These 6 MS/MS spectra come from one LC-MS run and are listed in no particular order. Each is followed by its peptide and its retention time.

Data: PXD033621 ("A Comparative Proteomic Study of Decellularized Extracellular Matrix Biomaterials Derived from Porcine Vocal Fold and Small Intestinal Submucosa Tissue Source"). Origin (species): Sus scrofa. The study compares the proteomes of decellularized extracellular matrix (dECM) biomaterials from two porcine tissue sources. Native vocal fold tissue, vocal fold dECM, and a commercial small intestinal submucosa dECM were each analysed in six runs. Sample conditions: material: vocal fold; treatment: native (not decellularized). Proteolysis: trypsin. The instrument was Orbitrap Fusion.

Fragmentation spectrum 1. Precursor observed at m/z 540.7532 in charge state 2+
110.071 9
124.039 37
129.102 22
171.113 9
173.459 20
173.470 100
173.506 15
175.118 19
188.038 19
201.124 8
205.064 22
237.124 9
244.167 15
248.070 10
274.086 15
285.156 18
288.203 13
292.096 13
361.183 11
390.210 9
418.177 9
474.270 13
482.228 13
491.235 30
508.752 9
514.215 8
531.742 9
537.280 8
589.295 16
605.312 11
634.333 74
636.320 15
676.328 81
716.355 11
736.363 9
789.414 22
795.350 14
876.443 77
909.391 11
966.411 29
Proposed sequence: GM(ox)SISDLADR (prob. 0.99)
Peak assignments:
y1+ +R 175.118
y3+ +AD 361.183
y4+ +L 474.270
y5+ +D 589.295
y6+ +S 676.328
y7+ +I 789.414
y8+ +S 876.443
b2+ +GM(ox) 205.064
b3+ +S 292.096
b3-H2O+ 274.086
p-CH4SO++ 508.752
Eluted at 34.4 min

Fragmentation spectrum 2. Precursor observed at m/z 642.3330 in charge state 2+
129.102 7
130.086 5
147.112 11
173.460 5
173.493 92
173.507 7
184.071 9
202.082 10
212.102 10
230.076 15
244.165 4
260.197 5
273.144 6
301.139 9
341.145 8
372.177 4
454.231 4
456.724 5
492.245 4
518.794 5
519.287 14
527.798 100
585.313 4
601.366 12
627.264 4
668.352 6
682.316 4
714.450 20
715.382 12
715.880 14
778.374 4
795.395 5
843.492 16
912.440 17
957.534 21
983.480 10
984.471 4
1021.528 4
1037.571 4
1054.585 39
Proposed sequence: NDPNELNNLIK (prob. 0.99)
Peak assignments:
y1+ +K 147.112
y2+ +I 260.197
y5+ +NNL 601.366
y6+ +L 714.450
y7+ +E 843.492
y8+ +N 957.534
y9+ +P 1054.585
y9++ 527.798
y10++ +D 585.313
b2+ +ND 230.076
y1-H2O+ 129.102
y1-NH3+ 130.086
y9-NH3+ 1037.571
y9-H2O++ 518.794
y9-NH3++ 519.287
a2+ 202.082
internal-PN 212.102
internal-PNE 341.145
internal-PNEL 454.231
internal-PNELNN 682.316
Eluted at 59.1 min

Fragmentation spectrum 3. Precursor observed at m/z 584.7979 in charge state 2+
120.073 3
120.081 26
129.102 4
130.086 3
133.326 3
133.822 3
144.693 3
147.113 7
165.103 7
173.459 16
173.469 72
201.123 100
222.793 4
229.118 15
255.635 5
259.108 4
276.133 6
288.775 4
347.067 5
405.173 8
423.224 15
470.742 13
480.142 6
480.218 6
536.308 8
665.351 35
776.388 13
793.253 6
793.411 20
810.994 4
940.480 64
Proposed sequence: DIFQEIFEK (prob. 0.99)
Peak assignments:
y1+ +K 147.113
y3+ +FE 423.224
y4+ +I 536.308
y5+ +E 665.351
y6+ +Q 793.411
y7+ +F 940.480
y7++ 470.742
b2+ +DI 229.118
y1-H2O+ 129.102
y1-NH3+ 130.086
y6-NH3+ 776.388
a2+ 201.123
internal-FQ 276.133
F immonium 120.081
Eluted at 116.4 min

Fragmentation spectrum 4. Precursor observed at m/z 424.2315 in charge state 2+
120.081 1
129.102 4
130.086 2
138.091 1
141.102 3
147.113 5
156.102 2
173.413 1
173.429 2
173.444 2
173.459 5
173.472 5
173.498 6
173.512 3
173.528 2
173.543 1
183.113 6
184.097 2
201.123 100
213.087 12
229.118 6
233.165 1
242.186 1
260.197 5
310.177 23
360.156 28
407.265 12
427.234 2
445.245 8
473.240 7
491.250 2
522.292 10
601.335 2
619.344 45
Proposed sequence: DLPDFLK (prob. 0.99)
Peak assignments:
y1+ +K 147.113
y2+ +L 260.197
y3+ +F 407.265
y4+ +D 522.292
y5+ +P 619.344
y5++ 310.177
b2+ +DL 229.118
y1-H2O+ 129.102
y1-NH3+ 130.086
y2-H2O+ 242.186
y5-H2O+ 601.335
a2+ 201.123
internal-PD 213.087
internal-PDF 360.156
internal-LPDF 473.240
F immonium 120.081
Eluted at 86.5 min

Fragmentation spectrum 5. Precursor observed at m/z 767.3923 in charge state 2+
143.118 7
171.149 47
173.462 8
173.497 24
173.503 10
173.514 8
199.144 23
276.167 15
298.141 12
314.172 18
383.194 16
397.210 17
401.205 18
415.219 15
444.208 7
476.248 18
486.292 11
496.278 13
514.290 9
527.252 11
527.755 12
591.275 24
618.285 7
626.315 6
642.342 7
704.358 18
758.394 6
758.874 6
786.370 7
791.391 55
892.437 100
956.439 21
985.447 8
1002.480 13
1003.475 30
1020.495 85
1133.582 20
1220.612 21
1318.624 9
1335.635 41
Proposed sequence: VVDSLQTSLDAETR (prob. 0.99)
Peak assignments:
y2+ +TR 276.167
y4+ +AE 476.248
y5+ +D 591.275
y6+ +L 704.358
y7+ +S 791.391
y8+ +T 892.437
y9+ +Q 1020.495
y10+ +L 1133.582
y11+ +S 1220.612
y12+ +D 1335.635
b2+ +VV 199.144
b3+ +D 314.172
b4+ +S 401.205
b5+ +L 514.290
b6+ +Q 642.342
y9-H2O+ 1002.480
y9-NH3+ 1003.475
y12-NH3+ 1318.624
b4-H2O+ 383.194
b5-H2O+ 496.278
a2+ 171.149
a5+ 486.292
p-H2O++ 758.394
p-NH3++ 758.874
internal-VDSL 415.219
internal-DSLQ 444.208
Eluted at 54.8 min

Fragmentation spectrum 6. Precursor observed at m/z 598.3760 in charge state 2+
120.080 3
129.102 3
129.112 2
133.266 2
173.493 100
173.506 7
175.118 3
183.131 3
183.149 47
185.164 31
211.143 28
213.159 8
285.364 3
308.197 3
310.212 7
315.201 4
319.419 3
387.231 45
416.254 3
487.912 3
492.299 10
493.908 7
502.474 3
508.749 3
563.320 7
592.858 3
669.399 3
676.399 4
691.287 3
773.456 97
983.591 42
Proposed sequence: VLPLPIFTPAK (prob. 0.99)
Peak assignments:
y3+ +PAK 315.201
y4+ +T 416.254
y5+ +F 563.320
y6+ +I 676.399
y7+ +P 773.456
y7++ 387.231
y9+ +PL 983.591
y9++ 492.299
b2+ +VL 213.159
b3+ +P 310.212
y1-H2O+ 129.102
a2+ 185.164
internal-LP-CO 183.149
internal-LP 211.143
internal-PLP 308.197
internal-PLPIFT 669.399
F immonium 120.080
Eluted at 100.0 min